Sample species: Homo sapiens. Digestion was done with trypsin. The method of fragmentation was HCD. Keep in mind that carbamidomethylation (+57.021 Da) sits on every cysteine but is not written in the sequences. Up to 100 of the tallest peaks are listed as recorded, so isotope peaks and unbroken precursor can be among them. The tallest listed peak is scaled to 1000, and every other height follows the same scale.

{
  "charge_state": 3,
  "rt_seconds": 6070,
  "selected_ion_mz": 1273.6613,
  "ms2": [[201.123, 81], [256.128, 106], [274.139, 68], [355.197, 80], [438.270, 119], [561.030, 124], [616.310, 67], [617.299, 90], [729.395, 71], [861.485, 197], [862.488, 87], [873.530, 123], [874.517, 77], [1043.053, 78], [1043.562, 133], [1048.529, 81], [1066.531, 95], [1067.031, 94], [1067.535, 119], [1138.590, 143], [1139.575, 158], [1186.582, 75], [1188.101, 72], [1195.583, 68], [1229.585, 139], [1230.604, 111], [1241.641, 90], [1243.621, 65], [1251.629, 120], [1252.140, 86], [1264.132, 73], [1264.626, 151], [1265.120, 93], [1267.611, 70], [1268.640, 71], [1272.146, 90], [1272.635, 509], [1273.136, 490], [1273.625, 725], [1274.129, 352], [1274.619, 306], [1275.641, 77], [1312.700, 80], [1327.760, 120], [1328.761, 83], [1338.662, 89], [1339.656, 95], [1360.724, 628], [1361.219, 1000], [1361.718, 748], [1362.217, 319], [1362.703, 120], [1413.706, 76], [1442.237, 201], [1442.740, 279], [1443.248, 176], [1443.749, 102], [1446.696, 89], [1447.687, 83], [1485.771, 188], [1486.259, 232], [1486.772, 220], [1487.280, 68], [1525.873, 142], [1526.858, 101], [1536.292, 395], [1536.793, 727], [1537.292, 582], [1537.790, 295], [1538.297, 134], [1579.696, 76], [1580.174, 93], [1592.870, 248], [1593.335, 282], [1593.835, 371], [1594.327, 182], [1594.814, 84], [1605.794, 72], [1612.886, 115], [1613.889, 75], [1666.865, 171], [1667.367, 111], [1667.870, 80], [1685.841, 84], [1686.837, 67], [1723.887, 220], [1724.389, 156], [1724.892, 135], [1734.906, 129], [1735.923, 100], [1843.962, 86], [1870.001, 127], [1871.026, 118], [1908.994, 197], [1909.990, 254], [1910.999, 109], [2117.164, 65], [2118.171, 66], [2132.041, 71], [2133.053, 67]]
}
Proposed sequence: TATVNFITSYPGSSYIFVQESPTPQIKPEYLALR via the M+1 peak, probability 90%
Chemical formula: C177H269N41O53 | Theoretical neutral mass: 3816.9614 Da | Bonds covered: 12 of 33 | Protein match: Polynucleotide 5'-hydroxyl-kinase NOL9 (NOL9, Q5SY16) | Protein's organism: Homo sapiens | Precursor neutral mass: 3817.962 Da (M+1 peak) | Order not shown by the fragments: T1-T3, V4-I7, G12-S13, S14-V18, Q19-E20, P22-T23, P24-K27, P28-R34
Assigned peaks:
- 861.485: y7
- 1327.760: y11
- 1525.873: y13
- 1612.886: y14
- 1870.001: y16
- 1360.724: y24^2
- 1442.237: y25^2
- 1485.771: y26^2
- 1536.292: y27^2
- 274.139: b3
- 1195.583: b11
- 1339.656: b13
- 256.128: b3-H2O
- 355.197: b4-H2O
- 616.310: b6-H2O
- 617.299: b6-NH3
- 729.395: b7-H2O
- 862.488: y7 13C
- 1328.761: y11 13C
- 1361.219: y24^2 13C
- 1361.718: y24^2 13C2
- 1362.217: y24^2 13C3
- 1442.740: y25^2 13C
- 1443.248: y25^2 13C2
- 1443.749: y25^2 13C3
- 1536.793: y27^2 13C
- 1537.292: y27^2 13C2
- 1537.790: y27^2 13C3
- 1613.889: y14 13C